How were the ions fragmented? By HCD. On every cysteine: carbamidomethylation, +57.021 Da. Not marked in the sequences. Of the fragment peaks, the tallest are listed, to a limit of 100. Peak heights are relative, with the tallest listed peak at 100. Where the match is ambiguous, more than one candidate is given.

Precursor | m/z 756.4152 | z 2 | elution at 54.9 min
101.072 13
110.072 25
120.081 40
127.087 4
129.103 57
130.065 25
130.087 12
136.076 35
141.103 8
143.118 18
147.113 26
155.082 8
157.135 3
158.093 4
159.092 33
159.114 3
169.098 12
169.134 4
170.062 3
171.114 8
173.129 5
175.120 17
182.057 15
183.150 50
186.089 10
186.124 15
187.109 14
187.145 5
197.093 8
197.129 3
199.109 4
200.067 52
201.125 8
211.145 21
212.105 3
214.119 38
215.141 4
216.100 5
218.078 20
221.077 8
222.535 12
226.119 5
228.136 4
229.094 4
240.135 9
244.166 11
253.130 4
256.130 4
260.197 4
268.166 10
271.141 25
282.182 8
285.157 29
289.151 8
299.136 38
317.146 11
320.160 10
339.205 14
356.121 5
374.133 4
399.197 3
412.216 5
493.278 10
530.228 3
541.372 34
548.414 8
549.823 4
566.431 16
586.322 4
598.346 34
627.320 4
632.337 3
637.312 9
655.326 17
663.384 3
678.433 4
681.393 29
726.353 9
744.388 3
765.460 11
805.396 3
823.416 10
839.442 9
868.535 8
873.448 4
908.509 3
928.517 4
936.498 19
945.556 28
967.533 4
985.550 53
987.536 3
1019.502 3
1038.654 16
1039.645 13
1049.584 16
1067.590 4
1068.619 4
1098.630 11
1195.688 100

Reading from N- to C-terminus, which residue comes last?
Lysine, symbol K.

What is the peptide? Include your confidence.
(+43.01)-SSVPIGYSHPALLK
P(correct): 99%

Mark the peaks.
147.11 = y1, 260.20 = y2, 541.37 = y5, 678.43 = y6, 765.46 = y7, 928.52 = y8, 985.55 = y9, 493.28 = y9++, 1098.63 = y10, 549.82 = y10++, 1195.69 = y11, 598.35 = y11++, 218.08 = b2, 317.15 = b3, 129.10 = y1-H2O, 130.09 = y1-NH3, 967.53 = y9-H2O, 200.07 = b2-H2O, 299.14 = b3-H2O, 289.15 = a3, 268.17 = internal-PIG, 282.18 = internal-PAL, 655.33 = internal-PIGYSH, 110.07 = imm. H, 136.08 = imm. Y

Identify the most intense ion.
The peak at m/z 1195.688 is y11: the last 11 residues (PIGYSHPALLK), charge 1+.

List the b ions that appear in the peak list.
b2 and b3.

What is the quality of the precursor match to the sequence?
Taking 756.4145 as the calculated m/z, the error equals +1.0 ppm.